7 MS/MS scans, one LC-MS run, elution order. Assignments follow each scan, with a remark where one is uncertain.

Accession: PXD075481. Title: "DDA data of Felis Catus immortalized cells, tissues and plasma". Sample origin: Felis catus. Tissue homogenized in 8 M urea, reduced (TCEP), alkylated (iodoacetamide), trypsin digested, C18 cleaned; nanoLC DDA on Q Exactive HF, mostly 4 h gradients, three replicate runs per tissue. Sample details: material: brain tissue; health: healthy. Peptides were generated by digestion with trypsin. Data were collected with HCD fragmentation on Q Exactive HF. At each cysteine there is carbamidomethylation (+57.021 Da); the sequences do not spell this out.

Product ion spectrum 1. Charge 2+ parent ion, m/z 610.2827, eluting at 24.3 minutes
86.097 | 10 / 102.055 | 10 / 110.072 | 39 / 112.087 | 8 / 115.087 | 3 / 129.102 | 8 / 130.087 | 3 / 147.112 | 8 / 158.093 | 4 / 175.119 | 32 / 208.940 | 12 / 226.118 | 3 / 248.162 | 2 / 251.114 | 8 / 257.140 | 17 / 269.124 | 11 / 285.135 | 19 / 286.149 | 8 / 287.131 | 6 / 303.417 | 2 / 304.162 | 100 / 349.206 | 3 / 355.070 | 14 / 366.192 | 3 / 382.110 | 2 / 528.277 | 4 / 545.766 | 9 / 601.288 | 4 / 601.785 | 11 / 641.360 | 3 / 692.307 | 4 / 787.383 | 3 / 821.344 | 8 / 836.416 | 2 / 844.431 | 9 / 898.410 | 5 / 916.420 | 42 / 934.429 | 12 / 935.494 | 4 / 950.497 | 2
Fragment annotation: no ion series assigned
Top hit: not identified

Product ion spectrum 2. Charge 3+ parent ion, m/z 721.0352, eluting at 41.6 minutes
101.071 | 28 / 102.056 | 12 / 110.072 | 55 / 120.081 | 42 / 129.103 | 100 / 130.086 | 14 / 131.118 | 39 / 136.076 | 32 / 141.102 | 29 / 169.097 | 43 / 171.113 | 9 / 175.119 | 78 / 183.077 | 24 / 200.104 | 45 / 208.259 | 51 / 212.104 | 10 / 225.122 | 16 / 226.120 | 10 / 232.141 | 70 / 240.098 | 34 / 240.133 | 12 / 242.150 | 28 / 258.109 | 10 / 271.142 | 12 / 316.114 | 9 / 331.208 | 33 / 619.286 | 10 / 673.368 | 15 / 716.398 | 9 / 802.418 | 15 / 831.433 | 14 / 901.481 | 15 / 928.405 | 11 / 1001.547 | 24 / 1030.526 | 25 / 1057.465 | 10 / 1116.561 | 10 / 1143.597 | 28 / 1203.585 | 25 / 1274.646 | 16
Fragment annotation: immonium Q at 101.071, immonium E at 102.056, immonium F at 120.081, y1+ at 175.119, b2-NH3+ at 225.122, b2+ at 242.150, y5+ at 673.368, y6+ at 802.418, y7+ at 901.481, y8+ at 1030.526, y9+ at 1143.597
Top hit: LQQEFEDKLEVEQQNKR
Confidence in the match: 0.90
Precursor mass error: +1.2 ppm
Cleavages seen: 7 of 16
Species: Felis catus

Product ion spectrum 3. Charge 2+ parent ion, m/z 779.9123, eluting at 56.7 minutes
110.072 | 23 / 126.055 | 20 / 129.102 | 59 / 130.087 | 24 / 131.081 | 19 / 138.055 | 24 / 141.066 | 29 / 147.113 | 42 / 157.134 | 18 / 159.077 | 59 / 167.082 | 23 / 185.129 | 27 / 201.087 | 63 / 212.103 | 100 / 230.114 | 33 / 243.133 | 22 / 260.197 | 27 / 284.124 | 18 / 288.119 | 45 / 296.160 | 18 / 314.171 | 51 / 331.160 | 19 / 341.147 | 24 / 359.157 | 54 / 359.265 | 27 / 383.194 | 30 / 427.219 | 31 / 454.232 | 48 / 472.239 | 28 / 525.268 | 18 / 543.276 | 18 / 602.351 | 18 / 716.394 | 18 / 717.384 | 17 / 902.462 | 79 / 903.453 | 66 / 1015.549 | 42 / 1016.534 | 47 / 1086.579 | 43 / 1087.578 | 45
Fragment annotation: no ion series assigned
Top hit: not identified

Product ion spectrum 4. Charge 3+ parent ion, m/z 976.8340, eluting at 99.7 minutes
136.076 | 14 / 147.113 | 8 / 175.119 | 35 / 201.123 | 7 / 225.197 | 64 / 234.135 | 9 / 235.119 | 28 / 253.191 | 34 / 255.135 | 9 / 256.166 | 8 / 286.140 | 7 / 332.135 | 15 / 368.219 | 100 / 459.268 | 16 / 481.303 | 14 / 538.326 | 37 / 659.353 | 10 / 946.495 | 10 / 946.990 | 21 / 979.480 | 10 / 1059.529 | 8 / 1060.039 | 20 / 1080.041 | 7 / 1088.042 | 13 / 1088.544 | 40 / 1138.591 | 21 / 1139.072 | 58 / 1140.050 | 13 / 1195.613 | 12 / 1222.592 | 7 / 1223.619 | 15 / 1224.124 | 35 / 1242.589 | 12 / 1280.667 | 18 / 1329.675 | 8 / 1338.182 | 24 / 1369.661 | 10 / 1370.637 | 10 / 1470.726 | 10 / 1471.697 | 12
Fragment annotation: y1+ at 175.119, y22++ at 1080.041, y13+ at 1329.675
Top hit: QEVASVRSLSSTGSLPVHAPHTGDAATPR
Confidence in the match: 0.35

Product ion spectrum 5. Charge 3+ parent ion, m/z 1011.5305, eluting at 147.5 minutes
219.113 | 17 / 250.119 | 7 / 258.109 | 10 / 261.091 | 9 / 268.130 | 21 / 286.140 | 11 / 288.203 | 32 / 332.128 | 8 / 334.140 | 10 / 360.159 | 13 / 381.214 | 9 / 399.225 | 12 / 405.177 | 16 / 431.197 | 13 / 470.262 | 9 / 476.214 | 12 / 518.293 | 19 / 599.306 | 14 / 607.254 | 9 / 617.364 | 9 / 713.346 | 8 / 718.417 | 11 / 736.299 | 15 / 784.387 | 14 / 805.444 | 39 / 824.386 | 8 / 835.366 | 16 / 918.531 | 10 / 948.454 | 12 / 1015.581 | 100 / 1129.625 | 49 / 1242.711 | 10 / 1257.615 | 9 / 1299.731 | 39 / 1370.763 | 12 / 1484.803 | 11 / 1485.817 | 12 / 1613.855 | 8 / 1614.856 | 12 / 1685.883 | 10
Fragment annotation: no ion series assigned
Top hit: no reliable match
Part of the spectrum fits: AFADAMEVIPSTLAENAGLNPISTVTELR (3+), giving b2+ at 219.113, y2+ at 288.203, b4+ at 405.177, b5+ at 476.214, y4+ at 518.293, b6+ at 607.254, y5+ at 617.364, b7+ at 736.299, y7+ at 805.444, b8+ at 835.366, y8+ at 918.531, b9+ at 948.454, y9+ at 1015.581, y10+ at 1129.625, y11+ at 1242.711, y12+ at 1299.731, y13+ at 1370.763, y14+ at 1484.803, y15+ at 1613.855

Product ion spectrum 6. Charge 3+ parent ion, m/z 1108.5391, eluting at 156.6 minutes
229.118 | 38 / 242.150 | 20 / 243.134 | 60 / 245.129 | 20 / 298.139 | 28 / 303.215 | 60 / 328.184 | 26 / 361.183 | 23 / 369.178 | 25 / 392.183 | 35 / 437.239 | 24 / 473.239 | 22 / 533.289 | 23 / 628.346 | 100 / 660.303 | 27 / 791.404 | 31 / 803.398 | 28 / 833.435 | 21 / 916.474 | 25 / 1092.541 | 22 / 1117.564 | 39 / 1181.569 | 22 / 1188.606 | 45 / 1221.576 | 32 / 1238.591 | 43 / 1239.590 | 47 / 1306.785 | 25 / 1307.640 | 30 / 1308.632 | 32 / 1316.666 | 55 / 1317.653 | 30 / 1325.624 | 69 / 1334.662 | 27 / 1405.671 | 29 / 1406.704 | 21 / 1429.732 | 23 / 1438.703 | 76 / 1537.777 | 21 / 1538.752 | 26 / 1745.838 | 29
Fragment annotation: no ion series assigned
Top hit: unidentified

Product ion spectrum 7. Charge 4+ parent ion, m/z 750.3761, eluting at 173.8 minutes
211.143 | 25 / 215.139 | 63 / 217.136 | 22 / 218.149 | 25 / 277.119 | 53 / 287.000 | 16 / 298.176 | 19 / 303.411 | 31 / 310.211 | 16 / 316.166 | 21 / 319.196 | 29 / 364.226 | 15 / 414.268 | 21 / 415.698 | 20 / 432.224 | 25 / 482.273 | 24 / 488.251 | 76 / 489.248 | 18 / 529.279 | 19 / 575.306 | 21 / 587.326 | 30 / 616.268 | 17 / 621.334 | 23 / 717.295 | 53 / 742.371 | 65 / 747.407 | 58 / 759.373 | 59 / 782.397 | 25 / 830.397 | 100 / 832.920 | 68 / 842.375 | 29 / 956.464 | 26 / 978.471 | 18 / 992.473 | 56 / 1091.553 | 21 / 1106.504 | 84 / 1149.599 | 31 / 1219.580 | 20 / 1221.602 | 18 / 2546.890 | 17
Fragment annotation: no ion series assigned
Top hit: not identified